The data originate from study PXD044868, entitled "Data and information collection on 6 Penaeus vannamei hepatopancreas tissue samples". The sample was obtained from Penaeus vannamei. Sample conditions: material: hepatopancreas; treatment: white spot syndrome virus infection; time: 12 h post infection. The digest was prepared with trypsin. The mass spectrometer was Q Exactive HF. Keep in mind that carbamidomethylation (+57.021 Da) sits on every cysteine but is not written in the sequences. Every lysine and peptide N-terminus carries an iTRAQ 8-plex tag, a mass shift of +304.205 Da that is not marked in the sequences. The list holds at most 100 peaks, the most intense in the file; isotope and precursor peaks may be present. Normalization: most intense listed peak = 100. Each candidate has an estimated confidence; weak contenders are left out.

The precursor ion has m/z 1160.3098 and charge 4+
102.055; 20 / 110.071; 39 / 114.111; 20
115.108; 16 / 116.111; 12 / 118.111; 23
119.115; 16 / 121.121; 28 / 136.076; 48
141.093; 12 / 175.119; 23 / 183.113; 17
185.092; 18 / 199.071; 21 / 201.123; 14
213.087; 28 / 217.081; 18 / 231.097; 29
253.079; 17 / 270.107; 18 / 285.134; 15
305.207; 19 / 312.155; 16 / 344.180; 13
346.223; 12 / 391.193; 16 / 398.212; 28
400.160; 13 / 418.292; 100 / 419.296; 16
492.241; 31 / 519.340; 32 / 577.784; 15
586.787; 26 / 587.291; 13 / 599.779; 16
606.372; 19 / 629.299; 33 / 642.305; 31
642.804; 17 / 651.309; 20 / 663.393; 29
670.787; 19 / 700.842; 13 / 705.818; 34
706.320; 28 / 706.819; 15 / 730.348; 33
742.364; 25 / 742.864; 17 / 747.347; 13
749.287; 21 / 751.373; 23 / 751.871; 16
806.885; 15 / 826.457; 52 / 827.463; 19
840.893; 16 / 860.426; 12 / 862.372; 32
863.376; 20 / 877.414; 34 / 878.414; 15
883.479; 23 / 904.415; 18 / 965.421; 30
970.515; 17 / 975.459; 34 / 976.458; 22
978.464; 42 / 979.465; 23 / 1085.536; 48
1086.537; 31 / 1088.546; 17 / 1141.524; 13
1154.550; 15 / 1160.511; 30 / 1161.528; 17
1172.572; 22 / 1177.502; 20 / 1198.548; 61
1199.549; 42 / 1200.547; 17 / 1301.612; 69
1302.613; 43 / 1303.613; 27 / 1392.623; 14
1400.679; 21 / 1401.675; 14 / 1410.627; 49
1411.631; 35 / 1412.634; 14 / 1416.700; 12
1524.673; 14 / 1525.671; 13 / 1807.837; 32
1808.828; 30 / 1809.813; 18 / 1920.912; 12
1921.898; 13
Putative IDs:
  LTSGYGSDSEVTELLDAYDFHILPSVNPDGYTFTHTSER: firm
Precursor mass error: +1.6 ppm | Backbone bonds with an ion: 24 of 38 | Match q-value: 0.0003 | Precursor neutral mass: 4637.210 Da | Order not shown by the fragments: T12-I22, P24-V26, P28-D29, S37-E38
Fragment assignments: E immonium 102.055, H immonium 110.071, reporter 114.111, reporter 115.108, reporter 116.111, reporter 118.111, reporter 119.115, reporter 121.121, Y immonium 136.076, y1 175.119, internal VT-H2O 183.113, internal PS 185.092, internal SE-H2O 199.071, internal VT 201.123, internal PD 213.087, internal SE 217.081, internal TE 231.097, internal PDG 270.107, internal FH 285.134, internal TEL 344.180, y3 391.193, internal DFH 400.160, b1 418.292, b1 M+1 419.296, y4 492.241, b2 519.340, y10 2+ 599.779, b3 606.372, y5 629.299, b4 663.393, y12 2+ 705.818, y12 2+ M+1 706.320, y12 2+ M+2 706.819, y6 730.348, b5 826.457, b5 M+1 827.463, y7 877.414, y7 M+1 878.414, b6 883.479, y16 2+ 904.415, b7 970.515, y8 978.464, y8 M+1 979.465, b8 1085.536, b8 M+1 1086.537, y9 1141.524, b9-H2O 1154.550, b9 1172.572, y10 1198.548, y10 M+1 1199.549, y10 M+2 1200.547, b10 1301.612, b10 M+1 1302.613, b10 M+2 1303.613, y12-H2O 1392.623, b11 1400.679, b11 M+1 1401.675, y12 1410.627, y12 M+1 1411.631, y12 M+2 1412.634, y13 1524.673, y13 M+1 1525.671, y16 1807.837, y16 M+1 1808.828, y17 1920.912